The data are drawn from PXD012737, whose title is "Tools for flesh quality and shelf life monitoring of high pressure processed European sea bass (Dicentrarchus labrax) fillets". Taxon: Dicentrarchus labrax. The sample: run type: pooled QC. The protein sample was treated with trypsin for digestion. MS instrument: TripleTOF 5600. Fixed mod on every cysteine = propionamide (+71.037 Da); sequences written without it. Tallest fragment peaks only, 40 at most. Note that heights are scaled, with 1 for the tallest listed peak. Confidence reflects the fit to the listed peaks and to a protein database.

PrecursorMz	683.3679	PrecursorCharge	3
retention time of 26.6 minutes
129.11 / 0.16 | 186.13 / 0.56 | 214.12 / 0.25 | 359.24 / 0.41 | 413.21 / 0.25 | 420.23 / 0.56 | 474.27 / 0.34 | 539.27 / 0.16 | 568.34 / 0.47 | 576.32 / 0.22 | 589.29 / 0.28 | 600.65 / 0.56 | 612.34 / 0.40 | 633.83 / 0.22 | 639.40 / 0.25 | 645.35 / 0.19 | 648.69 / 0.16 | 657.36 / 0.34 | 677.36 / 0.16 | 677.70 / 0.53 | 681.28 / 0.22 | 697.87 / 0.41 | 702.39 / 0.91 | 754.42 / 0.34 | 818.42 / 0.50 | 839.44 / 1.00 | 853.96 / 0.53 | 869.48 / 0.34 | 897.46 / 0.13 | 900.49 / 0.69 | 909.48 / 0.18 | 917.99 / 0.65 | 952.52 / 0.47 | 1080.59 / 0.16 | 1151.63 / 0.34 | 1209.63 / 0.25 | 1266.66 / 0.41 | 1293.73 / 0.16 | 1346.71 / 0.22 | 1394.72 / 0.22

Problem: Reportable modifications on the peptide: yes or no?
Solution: No, nothing to report.

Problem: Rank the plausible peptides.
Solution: NVQAQLKDAQLHLDDALR
Reliability: 99%
Not ruled out: none in contention

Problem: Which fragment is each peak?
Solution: Imm-R = 129.11, a2 = 186.13, b2 = 214.12, y3 = 359.24, b4 = 413.21, y7++ = 420.23, y4 = 474.27, y10++ = 576.32, y5 = 589.29, y11++ = 633.83, precursor-H2O+++ = 677.36, precursor-NH3+++ = 677.70, y12++ = 697.87, y6 = 702.39, y13++ = 754.42, y7 = 839.44, y15++ = 853.96, y16-NH3++ = 909.48, y16++ = 917.99, y8 = 952.52, y9 = 1080.59, y10 = 1151.63, b11 = 1209.63, y11 = 1266.66, b12 = 1346.71, y12 = 1394.72

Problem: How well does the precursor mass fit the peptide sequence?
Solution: The calculated m/z equals 683.3676; accordingly, the error equals +0.4 ppm.

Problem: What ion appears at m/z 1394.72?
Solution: m/z 1394.72 is labelled y12, which refers to the last 12 residues (KDAQLHLDDALR), charge 1+.

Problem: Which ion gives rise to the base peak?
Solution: Ion: y7. m/z: 839.44. Corresponds to the last 7 residues (HLDDALR), charge 1+.

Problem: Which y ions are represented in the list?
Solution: y3, y4, y5, y6, y7, y8, y9, y10, y11, y12, y13, y15 and y16.